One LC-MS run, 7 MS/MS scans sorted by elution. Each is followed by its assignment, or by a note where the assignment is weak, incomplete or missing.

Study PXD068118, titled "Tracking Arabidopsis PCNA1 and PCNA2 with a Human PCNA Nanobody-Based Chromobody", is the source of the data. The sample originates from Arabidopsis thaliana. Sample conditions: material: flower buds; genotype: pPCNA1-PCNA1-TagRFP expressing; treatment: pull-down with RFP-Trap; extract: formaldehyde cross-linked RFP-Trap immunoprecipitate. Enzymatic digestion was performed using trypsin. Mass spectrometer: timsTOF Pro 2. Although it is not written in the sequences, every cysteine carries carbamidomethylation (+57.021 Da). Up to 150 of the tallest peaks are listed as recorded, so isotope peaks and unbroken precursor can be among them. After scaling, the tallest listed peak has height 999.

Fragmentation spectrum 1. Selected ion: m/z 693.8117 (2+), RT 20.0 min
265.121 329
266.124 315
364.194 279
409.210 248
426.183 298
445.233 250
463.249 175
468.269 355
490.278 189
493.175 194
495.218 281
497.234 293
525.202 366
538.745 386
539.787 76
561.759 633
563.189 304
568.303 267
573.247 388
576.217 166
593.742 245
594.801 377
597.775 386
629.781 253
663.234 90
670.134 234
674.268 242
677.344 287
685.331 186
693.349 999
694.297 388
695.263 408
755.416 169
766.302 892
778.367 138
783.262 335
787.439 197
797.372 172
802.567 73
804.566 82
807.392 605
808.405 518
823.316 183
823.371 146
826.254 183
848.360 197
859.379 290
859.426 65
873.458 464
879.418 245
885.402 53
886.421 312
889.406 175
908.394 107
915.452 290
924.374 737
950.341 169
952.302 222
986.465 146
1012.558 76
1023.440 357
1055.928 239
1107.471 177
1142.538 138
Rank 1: TYVVTGNMGSN(deam)DK [45%] / TYVVTGN(deam)MGSNDK [25%]
These differ only in where the modification sits.
Precursor neutral mass: 1385.609 Da
Assignments for the leading candidate: 265.121 [b2], 463.249 [b4], 561.759 [y11 2+], 766.302 [y7], 823.316 [y8], 924.374 [y9], 1023.440 [y10], 1107.471 [b11-H2O]

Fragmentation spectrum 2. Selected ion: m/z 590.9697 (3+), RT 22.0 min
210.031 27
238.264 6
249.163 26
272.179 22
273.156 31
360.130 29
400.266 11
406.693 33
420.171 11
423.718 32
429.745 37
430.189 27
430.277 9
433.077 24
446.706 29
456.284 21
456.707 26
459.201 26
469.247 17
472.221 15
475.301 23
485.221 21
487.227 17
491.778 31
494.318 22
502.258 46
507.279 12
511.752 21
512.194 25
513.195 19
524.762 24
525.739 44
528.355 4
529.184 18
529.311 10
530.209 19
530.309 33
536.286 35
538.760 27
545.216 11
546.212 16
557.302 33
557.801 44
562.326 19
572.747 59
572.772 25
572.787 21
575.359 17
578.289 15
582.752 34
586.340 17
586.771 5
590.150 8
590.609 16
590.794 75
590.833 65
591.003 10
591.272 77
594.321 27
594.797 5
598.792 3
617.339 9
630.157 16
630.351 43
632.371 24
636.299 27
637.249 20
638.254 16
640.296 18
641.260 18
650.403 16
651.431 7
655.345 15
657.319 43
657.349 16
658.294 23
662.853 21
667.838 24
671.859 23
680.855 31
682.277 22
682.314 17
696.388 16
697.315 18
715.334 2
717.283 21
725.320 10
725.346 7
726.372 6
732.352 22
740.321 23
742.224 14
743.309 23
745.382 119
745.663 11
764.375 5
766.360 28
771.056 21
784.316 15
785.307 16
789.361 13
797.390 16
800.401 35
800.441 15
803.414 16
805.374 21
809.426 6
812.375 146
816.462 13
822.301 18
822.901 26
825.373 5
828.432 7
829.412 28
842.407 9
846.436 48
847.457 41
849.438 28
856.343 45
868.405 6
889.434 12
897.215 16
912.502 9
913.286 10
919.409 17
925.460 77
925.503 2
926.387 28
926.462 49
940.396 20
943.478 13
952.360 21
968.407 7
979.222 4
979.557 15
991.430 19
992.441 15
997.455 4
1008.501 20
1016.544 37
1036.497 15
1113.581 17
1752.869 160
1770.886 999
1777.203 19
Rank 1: KGEN(deam)DLPGLTDTEKPR [70%]
Precursor neutral mass: 1769.887 Da
Assignments: 400.266 [y3], 406.693 [b8 2+], 423.718 [y7 2+], 430.189 [b4], 529.311 [y4], 545.216 [b5], 557.302 [y10 2+], 557.801 [y10 2+ 13C], 630.351 [y5], 640.296 [b6-H2O], 658.294 [b6], 662.853 [y12-NH3 2+], 745.382 [y6], 812.375 [b8], 828.432 [y7-H2O], 829.412 [y7-NH3], 846.436 [y7], 925.460 [b9], 926.462 [b9 13C], 1008.501 [b10-H2O], 1016.544 [y9], 1113.581 [y10], 1770.886 [p]

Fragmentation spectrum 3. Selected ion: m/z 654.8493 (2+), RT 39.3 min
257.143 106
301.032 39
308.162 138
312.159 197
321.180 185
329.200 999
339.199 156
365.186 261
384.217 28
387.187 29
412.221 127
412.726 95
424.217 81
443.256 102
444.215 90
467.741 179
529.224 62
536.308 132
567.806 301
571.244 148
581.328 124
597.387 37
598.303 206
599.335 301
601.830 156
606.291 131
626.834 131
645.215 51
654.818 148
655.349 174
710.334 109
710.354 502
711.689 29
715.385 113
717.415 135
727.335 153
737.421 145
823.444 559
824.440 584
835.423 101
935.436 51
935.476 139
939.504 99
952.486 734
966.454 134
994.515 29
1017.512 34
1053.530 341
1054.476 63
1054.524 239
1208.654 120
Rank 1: GVVTEIIH(ox)DPGR [35%]
Precursor neutral mass: 1307.684 Da
Assignments: 312.159 [y3-NH3], 339.199 [b4-H2O], 412.221 [y7 2+], 412.726 [y7 2+ 13C], 444.215 [y4], 467.741 [y8-H2O 2+], 567.806 [y10-H2O 2+], 581.328 [b6-H2O], 599.335 [b6], 710.354 [y6], 823.444 [y7], 824.440 [y7 13C], 935.436 [y8-NH3], 952.486 [y8], 1053.530 [y9], 1054.524 [y9 13C]

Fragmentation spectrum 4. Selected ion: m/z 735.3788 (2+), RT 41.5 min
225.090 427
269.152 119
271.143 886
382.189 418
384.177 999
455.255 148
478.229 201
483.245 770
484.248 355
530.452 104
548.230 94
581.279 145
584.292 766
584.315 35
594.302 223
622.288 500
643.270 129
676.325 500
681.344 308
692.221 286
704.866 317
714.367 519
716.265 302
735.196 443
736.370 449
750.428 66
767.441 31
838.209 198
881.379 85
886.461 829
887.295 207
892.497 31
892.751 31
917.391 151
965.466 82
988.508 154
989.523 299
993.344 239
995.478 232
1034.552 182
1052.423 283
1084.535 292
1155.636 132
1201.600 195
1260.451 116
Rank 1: (+26)-IEDVTPIPTDSTR [90%]
Share of listed intensity explained: 38%
Precursor neutral mass: 1468.743 Da
Assignments: 269.152 [b2], 384.177 [b3], 478.229 [y4], 483.245 [b4], 484.248 [b4 13C], 584.292 [b5], 676.325 [y6], 681.344 [b6], 886.461 [y8], 1201.600 [y11]

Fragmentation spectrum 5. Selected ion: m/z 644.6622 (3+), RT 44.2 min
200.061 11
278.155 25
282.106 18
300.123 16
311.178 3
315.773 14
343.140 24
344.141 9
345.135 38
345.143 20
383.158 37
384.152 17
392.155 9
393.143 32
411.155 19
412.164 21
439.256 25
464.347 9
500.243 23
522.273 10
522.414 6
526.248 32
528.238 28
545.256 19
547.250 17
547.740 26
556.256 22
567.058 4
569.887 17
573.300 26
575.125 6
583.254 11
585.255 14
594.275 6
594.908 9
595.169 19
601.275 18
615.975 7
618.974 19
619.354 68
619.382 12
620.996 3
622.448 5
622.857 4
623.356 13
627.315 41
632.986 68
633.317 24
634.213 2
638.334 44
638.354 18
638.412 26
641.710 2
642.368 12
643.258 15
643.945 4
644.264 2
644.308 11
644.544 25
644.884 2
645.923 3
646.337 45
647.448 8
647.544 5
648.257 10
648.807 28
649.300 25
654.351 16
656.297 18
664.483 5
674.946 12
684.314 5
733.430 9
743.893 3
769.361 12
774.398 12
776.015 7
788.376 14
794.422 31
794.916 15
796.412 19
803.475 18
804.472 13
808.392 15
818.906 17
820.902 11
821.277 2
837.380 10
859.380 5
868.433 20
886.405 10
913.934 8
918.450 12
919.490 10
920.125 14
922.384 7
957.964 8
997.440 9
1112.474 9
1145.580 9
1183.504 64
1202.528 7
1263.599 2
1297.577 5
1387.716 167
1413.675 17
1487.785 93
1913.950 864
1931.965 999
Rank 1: QN(deam)TTVDKPEDAIVIEMK [60%] / Q(deam)NTTVDKPEDAIVIEMK [5%]
These differ only in where the modification sits.
Precursor neutral mass: 1930.965 Da
Assignments for the leading candidate: 278.155 [y2], 345.143 [b3], 528.238 [b5-NH3], 545.256 [b5], 556.256 [b10-H2O 2+], 619.354 [y5], 648.807 [b12-NH3 2+], 743.893 [y13 2+], 788.376 [b7], 794.422 [y14 2+], 803.475 [y7], 804.472 [y7 13C], 818.906 [b15-H2O 2+], 997.440 [b9-NH3], 1112.474 [b10-NH3], 1183.504 [b11-NH3], 1387.716 [y12], 1931.965 [p]

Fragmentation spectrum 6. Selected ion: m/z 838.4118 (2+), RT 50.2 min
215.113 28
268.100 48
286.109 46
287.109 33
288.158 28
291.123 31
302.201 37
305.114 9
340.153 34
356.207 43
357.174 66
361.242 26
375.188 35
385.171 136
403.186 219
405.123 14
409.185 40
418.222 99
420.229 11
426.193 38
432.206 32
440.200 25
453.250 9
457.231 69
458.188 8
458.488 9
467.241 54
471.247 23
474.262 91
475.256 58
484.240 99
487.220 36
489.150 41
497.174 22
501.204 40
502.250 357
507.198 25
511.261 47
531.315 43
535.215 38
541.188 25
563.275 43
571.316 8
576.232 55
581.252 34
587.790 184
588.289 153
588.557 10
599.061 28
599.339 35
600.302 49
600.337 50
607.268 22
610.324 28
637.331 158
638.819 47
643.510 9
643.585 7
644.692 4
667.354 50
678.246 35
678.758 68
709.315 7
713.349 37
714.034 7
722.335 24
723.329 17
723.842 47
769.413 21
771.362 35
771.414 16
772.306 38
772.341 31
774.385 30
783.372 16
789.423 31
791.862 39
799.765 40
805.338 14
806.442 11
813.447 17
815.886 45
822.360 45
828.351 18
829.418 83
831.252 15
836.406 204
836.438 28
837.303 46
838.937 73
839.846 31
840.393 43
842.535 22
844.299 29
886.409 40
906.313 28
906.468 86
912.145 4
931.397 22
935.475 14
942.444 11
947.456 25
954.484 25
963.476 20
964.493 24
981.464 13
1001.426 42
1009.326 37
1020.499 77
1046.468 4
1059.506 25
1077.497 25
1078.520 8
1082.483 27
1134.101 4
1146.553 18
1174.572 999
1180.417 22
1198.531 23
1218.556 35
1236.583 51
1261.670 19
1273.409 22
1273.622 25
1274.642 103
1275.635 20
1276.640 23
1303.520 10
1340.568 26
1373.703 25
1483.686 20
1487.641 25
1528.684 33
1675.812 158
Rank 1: N(deam)STVVPGGGAIDMEISK [80%]
Precursor neutral mass: 1674.809 Da
Assignments: 357.174 [internal-GAID], 375.188 [a4], 385.171 [b4-H2O], 403.186 [b4], 484.240 [b5-H2O], 502.250 [b5], 587.790 [y12 2+], 588.289 [y12 2+ 13C], 637.331 [y13 2+], 713.349 [b8], 722.335 [y6], 906.468 [y8], 954.484 [b11], 963.476 [y9], 1020.499 [y10], 1059.506 [y11-H2O], 1174.572 [y12], 1675.812 [p]

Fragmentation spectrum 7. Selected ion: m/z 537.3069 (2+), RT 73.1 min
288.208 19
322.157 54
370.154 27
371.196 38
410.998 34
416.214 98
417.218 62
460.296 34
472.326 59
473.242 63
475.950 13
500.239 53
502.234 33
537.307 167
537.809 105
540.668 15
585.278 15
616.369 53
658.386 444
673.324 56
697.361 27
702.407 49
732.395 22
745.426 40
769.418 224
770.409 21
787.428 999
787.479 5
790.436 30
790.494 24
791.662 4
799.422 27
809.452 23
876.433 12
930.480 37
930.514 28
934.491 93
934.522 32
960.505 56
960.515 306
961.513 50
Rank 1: (+26)-IFEGEALLR [80%]
Precursor neutral mass: 1072.599 Da
Assignments: 288.208 [y2], 416.214 [b3], 472.326 [y4], 473.242 [b4], 537.307 [p 2+], 537.809 [p 2+ 13C], 658.386 [y6], 673.324 [b6], 769.418 [y7-H2O], 770.409 [y7-NH3], 787.428 [y7], 934.491 [y8]